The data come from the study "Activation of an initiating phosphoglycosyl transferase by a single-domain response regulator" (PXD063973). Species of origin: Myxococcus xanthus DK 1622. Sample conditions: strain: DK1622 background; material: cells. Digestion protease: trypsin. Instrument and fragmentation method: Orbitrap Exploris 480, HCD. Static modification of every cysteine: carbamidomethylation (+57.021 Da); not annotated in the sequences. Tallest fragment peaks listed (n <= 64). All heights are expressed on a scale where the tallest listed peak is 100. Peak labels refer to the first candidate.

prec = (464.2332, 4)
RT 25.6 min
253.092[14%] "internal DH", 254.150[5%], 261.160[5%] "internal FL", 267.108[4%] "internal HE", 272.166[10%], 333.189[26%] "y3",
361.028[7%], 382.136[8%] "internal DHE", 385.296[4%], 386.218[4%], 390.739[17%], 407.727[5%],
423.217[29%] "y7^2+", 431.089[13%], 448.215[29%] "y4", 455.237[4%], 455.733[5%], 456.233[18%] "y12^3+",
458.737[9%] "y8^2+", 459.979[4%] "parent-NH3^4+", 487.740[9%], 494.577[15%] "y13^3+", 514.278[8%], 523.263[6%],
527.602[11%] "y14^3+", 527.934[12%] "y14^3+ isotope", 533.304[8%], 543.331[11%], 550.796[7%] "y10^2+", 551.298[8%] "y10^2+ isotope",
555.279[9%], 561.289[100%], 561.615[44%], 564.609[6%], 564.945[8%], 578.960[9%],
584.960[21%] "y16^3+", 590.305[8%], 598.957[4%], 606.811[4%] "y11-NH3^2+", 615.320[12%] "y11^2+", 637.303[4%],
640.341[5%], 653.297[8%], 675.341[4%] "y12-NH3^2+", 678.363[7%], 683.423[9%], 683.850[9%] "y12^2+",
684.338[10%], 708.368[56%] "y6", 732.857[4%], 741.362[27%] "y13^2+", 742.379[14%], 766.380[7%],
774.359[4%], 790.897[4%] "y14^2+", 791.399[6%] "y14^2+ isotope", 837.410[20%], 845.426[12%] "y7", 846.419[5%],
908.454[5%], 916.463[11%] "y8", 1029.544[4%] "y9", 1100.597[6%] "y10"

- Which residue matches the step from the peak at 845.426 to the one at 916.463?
  The gap equals 71.037 and corresponds to alanine (A), which has a residue mass of 71.037.

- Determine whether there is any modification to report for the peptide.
  None.

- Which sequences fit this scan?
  {"TATVDHEALAHFLDSAR": 0.99}

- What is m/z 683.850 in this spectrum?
  The peak at m/z 683.850 is y12^2+: the last 12 residues (HEALAHFLDSAR), charge 2+.

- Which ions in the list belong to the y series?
  y3, y4, y6, y7, y8, y9, y10, y11, y12, y13, y14 and y16.

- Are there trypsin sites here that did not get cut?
  Missed sites: 0.

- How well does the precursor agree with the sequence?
  Expected m/z 464.2340; deviation -1.7 ppm.